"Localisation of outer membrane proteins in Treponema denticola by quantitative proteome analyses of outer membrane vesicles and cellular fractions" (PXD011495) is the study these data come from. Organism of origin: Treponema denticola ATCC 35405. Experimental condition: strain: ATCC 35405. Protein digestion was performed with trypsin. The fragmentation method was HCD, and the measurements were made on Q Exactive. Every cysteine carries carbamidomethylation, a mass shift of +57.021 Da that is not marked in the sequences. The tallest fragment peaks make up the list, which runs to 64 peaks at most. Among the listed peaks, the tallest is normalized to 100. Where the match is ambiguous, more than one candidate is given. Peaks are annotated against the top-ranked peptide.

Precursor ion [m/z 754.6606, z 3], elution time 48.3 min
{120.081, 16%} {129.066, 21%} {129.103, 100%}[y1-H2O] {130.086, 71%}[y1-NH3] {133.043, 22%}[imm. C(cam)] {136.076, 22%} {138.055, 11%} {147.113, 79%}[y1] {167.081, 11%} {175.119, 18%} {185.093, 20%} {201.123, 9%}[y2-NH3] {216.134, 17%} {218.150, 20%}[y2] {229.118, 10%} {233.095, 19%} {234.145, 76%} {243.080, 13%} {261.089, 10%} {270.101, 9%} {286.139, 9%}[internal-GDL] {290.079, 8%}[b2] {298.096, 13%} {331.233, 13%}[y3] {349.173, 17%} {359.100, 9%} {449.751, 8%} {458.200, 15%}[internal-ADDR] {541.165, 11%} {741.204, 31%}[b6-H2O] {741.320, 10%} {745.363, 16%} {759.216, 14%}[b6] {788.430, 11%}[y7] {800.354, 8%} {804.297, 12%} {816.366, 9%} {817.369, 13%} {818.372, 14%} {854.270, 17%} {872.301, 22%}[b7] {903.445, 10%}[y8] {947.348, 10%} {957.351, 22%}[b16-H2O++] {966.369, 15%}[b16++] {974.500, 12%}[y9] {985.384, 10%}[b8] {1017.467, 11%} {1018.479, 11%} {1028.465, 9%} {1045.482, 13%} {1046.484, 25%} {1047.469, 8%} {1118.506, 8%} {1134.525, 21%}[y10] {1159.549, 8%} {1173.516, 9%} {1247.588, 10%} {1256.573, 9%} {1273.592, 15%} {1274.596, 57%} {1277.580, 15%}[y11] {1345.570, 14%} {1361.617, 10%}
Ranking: {"ECCHGDLLE[+14.0157]CADDRADLAK": 0.90}
Share of listed intensity explained: 44%
Cleavages seen: 11 of 18
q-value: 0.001